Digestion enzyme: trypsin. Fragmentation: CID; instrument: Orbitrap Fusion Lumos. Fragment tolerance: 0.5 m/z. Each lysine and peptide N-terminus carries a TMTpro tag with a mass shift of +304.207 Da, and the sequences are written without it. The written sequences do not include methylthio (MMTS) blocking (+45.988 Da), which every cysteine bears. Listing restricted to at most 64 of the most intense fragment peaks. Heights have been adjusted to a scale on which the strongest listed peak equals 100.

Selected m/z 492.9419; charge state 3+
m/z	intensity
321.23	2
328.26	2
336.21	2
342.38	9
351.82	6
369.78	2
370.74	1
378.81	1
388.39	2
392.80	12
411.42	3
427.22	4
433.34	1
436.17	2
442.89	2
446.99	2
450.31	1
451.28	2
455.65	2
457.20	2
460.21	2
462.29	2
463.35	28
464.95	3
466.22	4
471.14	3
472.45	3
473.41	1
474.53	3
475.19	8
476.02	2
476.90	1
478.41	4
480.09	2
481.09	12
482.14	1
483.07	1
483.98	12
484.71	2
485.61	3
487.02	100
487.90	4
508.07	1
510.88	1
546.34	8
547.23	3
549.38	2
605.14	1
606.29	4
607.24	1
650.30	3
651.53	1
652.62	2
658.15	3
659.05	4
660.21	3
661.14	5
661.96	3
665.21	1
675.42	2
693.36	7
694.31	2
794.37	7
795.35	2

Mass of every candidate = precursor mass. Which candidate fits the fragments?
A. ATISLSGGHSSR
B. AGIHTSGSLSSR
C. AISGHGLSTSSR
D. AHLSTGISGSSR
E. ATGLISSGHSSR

Result: B, AGIHTSGSLSSR. A count of matched b and y ions gives 2 for A, 14 for B, 5 for C, 4 for D and 3 for E.

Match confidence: very high, 99%
Peaks accounted for:
b4²⁺	342.38
b5²⁺	392.80
y9²⁺	466.22
parent-H2O³⁺	487.02
b3	546.34
b3+i	547.23
y6	606.29
y6+i	607.24
y7	693.36
y7+i	694.31
y8	794.37
y8+i	795.35